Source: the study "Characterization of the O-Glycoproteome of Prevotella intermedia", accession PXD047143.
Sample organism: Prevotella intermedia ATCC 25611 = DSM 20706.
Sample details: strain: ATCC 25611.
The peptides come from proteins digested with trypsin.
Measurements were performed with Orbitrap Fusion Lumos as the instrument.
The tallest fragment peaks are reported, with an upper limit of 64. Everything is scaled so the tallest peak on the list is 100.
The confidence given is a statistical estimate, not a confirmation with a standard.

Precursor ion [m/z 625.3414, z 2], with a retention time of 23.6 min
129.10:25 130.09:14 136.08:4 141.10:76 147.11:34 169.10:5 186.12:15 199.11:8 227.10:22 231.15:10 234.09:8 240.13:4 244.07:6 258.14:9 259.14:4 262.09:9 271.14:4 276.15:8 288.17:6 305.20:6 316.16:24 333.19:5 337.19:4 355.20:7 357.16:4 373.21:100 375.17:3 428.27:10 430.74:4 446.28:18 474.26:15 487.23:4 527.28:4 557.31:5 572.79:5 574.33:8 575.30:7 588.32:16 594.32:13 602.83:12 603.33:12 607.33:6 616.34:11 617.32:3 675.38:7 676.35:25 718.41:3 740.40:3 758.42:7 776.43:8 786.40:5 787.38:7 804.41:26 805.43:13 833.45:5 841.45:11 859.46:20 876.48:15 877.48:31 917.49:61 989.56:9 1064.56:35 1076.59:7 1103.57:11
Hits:
  (+57.02)-KFLQTTTPEK, probability 50%
  K(+57.02)FLQTTTPEK, probability 35%
Peaks accounted for (best match): y_1-H2O = 129.10, y_1-NH3 = 130.09, y_1 = 147.11, b_1 = 186.12, TP internal = 199.11, PE internal = 227.10, y_2-H2O = 258.14, y_2 = 276.15, a_2 = 305.20, b_2-NH3 = 316.16, b_2 = 333.19, y_3-H2O = 355.20, y_3 = 373.21, b_3-H2O = 428.27, b_3 = 446.28, y_4 = 474.26, b_4-NH3 = 557.31, b_4 = 574.33, y_5 = 575.30, parent-H2O²⁺ = 616.34, b_5 = 675.38, y_6 = 676.35, b_6-H2O = 758.42, b_6 = 776.43, y_7-H2O = 786.40, y_7-NH3 = 787.38, y_7 = 804.41, b_7-H2O = 859.46, b_7 = 877.48, y_8 = 917.49, y_9 = 1064.56, b_9 = 1103.57